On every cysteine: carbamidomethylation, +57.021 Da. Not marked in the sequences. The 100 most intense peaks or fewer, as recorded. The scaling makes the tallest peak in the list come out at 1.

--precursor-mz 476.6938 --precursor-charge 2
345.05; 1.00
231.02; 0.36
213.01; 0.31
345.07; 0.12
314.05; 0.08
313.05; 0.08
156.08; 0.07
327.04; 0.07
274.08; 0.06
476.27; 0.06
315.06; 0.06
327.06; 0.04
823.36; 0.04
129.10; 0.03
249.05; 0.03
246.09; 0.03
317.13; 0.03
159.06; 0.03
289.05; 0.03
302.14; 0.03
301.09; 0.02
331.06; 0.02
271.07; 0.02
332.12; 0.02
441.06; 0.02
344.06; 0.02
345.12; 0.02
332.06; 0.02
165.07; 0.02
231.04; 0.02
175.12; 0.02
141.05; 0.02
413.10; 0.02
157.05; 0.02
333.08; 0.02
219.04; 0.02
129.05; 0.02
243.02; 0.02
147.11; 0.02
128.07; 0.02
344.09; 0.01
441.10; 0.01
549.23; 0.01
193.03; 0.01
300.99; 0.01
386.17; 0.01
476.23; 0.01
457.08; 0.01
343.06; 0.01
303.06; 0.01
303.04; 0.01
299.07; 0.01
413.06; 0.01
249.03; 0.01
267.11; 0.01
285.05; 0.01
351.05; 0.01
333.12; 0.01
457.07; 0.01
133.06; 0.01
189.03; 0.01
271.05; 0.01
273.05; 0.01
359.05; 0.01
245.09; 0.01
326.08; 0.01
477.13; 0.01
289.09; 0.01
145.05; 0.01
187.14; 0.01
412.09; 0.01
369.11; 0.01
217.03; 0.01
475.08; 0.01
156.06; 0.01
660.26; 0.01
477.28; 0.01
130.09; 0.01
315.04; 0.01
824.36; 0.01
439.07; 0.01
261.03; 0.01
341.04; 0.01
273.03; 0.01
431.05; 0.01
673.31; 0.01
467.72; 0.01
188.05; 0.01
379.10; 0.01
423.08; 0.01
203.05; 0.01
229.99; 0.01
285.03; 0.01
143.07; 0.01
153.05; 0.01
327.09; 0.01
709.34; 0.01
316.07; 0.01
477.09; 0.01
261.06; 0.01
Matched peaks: 156.08 (y1); 549.23 (y4); 386.17 (y3); 267.11 (y2-H2O); 660.26 (y5-NH3)
Peptide call: M(+15.99)QQYTEH
Assignment confidence: doubtful, 35%
Other contenders: other - leaning, 65%
Observed mass: 951.373 Da

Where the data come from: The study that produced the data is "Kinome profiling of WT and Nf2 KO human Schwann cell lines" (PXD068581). Sample: Homo sapiens. Conditions of this sample: strain: hTERT ipn02.3 2lambda Schwann cell line; material: cultured Schwann cells; genotype: NF2 knockout; clone: NF2 knockout clone 3; medium: DMEM with 10% fetal bovine serum; extract: multiplexed kinase inhibitor bead (MIB) enrichment. Peptides were generated by digestion with trypsin. Fragmentation was carried out by HCD, with Q Exactive HF as the instrument.